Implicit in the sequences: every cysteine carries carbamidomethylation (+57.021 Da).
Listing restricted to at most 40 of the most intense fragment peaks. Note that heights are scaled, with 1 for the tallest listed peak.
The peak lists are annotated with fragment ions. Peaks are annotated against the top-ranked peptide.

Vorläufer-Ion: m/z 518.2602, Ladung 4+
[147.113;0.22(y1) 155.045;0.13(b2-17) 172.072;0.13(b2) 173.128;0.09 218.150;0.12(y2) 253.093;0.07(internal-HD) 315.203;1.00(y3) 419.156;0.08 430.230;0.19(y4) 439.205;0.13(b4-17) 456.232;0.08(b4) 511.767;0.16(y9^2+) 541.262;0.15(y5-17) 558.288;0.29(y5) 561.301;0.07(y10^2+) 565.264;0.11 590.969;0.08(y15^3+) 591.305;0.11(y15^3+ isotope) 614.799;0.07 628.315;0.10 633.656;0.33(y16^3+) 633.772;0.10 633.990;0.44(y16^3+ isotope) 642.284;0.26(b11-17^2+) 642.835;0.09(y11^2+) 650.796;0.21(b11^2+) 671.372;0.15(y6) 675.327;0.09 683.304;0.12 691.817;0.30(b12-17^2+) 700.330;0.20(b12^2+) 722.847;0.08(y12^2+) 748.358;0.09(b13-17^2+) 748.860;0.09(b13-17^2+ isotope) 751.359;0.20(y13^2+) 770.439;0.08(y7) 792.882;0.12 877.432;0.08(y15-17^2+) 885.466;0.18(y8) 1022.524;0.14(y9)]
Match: GNQRIGCYVHDVIQDPAK (0.99)
Elemental formula: C88H140N28O28S; Monoisotopic mass: 2069.0113 Da; Precursor mass error: +0.2 ppm; Share of listed intensity explained: 87%; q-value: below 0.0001; From protein: Tyrosine-protein phosphatase non-receptor type 13 (PTPN13, Q12923); Residues: 1806-1823; Organism: Homo sapiens

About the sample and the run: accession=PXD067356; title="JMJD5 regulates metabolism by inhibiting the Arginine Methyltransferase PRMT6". Organisms in this study: Homo sapiens and Mus musculus. Sample details: genotype: JMJD5 catalytically dead mutant. Peptides were produced with trypsin as the protease. MS/MS on Orbitrap Fusion Lumos, fragmentation by HCD.